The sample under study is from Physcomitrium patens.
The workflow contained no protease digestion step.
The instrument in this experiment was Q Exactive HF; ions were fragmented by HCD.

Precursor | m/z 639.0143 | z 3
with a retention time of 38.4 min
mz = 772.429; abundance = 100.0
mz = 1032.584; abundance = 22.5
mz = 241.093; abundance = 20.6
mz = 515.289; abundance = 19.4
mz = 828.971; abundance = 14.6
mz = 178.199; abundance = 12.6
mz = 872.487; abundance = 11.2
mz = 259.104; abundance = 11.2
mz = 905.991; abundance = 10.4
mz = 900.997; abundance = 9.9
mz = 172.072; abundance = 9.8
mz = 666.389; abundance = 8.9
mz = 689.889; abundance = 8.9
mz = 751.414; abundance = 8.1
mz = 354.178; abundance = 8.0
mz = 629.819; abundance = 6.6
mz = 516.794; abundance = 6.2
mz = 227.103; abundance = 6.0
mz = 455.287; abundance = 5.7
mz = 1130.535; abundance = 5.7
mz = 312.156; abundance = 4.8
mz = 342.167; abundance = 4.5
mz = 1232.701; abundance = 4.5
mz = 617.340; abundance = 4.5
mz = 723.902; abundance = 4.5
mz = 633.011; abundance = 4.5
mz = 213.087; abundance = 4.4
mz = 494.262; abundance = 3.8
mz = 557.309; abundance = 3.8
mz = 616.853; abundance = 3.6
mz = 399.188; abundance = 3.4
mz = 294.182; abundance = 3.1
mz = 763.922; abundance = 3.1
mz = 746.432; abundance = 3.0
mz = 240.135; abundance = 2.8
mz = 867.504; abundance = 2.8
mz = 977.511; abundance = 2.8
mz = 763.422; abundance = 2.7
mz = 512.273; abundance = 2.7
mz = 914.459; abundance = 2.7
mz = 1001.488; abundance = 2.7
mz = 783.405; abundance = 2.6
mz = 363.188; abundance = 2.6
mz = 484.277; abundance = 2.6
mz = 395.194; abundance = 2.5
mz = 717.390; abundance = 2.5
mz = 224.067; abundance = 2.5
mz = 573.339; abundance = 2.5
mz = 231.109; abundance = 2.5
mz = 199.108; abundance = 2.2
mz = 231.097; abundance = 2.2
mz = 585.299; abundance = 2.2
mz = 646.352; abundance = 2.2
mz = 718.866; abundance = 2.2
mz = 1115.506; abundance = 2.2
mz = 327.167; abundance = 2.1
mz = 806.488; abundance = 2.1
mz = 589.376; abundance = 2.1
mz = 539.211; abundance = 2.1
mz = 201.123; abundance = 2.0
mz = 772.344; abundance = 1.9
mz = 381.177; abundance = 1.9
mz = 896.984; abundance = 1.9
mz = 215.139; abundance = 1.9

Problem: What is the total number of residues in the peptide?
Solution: Peptide length = 18 residues.

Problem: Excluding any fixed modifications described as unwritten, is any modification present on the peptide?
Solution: No, nothing to report.

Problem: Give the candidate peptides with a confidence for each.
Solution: NGSLPDVSLPEKKAGQKF
How sure: firm

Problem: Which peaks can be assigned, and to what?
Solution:
  172.072 b2
  199.108 PE-CO internal
  201.123 SL internal
  213.087 PD internal
  227.103 PE internal
  231.109 a3
  240.135 y4++
  241.093 b3-H2O
  259.104 b3
  294.182 y2
  312.156 PDV internal
  354.178 b4-H2O
  399.188 PDVS internal
  512.273 PDVSL internal
  516.794 y9++
  573.339 y10++
  616.853 y11++
  633.011 parent-H2O+++
  666.389 y12++
  723.902 y13++
  763.422 y14-H2O++
  763.922 y14-NH3++
  772.429 y14++
  806.488 y7
  828.971 y15++
  872.487 y16++
  900.997 y17++
  1032.584 y9
  1232.701 y11

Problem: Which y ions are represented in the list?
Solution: y2, y4, y7, y9, y10, y11, y12, y13, y14, y15, y16 and y17.